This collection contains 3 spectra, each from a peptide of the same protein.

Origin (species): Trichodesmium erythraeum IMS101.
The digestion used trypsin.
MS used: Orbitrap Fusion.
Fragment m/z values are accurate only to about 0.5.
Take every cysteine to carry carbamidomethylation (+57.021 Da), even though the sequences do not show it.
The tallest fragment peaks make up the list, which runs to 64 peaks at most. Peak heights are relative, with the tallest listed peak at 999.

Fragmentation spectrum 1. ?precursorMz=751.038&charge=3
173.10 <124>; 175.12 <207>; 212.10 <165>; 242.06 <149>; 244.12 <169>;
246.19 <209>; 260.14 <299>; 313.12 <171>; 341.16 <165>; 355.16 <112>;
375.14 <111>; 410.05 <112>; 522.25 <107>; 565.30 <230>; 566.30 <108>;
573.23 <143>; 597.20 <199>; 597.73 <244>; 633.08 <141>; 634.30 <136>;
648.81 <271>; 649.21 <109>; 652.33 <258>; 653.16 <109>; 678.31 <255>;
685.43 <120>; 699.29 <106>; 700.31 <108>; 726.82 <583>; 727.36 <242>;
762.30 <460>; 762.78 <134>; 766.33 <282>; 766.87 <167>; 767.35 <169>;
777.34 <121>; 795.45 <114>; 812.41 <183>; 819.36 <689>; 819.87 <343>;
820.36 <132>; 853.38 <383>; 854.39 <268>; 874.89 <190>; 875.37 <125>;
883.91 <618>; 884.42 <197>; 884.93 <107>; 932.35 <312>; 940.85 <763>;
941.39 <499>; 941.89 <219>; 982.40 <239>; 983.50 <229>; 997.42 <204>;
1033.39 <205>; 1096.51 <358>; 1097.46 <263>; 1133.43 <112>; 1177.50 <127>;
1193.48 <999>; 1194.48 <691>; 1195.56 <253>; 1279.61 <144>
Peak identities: y1+ +R 175.12, y5+ 565.30, y6+ +S 652.33, y7+ +N 766.33, y8+ +S 853.38, y9+ +E 982.40, y10+ +N 1096.51, y11+ +P 1193.48, y11++ 597.73, y14++ +IFV 777.34, y16++ +NT 884.42, b6+ 699.29, b7+ +I 812.41, b12++ 700.31, b8-H2O+ 941.39, y5+ isotope 566.30, y6+ isotope 653.16, y8+ isotope 854.39, y10+ isotope 1097.46, y11+ isotope 1194.48
Interpretation: EEKPNTIFVPNESNSGSVFR
Reliability: secure, 99%

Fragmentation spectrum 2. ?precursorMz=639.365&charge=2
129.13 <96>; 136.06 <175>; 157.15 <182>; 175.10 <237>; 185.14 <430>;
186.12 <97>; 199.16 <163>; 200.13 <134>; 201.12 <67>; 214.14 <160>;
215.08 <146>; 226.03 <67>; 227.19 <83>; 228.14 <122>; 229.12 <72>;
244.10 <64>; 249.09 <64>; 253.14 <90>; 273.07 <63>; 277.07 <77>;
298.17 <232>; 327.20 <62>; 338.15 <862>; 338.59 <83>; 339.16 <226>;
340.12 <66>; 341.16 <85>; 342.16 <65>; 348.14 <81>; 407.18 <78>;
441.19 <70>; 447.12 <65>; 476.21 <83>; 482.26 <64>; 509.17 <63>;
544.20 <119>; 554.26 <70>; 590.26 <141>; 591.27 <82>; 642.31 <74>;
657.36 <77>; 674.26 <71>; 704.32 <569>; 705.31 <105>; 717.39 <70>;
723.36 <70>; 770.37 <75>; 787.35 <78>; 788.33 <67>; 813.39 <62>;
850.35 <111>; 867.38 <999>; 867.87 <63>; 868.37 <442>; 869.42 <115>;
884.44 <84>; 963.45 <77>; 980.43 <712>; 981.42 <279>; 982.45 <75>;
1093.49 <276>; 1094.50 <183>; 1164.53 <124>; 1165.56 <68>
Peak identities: y1+ +R 175.10, y4+ +TSL 476.21, y5+ +N 590.26, y6+ +N 704.32, y7+ +Y 867.38, y8+ +L 980.43, y9+ +I 1093.49, y10+ +A 1164.53, b2+ +IA 185.14, b3+ +I 298.17, y7-NH3+ 850.35, y8-NH3+ 963.45, a2+ or y1-H2O+ 157.15, immonium Y 136.06, y6+ isotope 705.31, y8+ isotope 981.42, y9+ isotope 1094.50, y10+ isotope 1165.56
Interpretation: IAILYNNTSLR
Reliability: secure, 99%

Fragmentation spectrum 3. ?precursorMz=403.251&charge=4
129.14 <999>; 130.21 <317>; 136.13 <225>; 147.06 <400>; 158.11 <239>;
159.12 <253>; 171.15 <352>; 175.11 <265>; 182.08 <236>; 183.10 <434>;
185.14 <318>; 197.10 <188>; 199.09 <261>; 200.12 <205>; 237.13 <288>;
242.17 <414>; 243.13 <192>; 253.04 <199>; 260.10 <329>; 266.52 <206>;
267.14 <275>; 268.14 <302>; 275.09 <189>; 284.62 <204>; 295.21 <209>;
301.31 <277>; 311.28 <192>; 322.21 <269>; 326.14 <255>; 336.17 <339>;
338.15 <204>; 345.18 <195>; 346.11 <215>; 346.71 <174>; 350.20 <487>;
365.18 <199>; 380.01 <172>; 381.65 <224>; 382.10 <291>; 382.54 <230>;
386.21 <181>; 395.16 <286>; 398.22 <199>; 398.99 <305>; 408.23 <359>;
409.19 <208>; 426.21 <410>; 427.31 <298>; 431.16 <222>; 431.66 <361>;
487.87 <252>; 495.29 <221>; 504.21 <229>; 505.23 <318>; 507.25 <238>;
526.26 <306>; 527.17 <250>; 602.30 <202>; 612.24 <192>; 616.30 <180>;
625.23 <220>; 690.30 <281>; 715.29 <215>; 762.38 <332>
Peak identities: y1+ +K 147.06, y2+ +L 260.10, y4+ +HE 526.26, y5+ +V 625.23, y6+ +H 762.38, y7++ +V 431.66, y8++ +I 487.87, b2+ +KI 242.17, b4+ +PS 426.21, y1-H2O+ 129.14, b3-NH3+ 322.21, b5-H2O+ 505.23, a4+ 398.22, b4-H2O+ or b11+++ 408.23, p-H2O++++ 398.99
Interpretation: KIPSPIIVHVHELK
Reliability: secure, 99%

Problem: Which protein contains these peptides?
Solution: Glycosyl transferase, family 2 (Tery_3238, Q10ZH1).

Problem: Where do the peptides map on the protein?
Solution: KIPSPIIVHVHELK (136-149), IAILYNNTSLR (366-376), EEKPNTIFVPNESNSGSVFR (475-494).

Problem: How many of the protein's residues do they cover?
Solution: 45/703 residues (6%).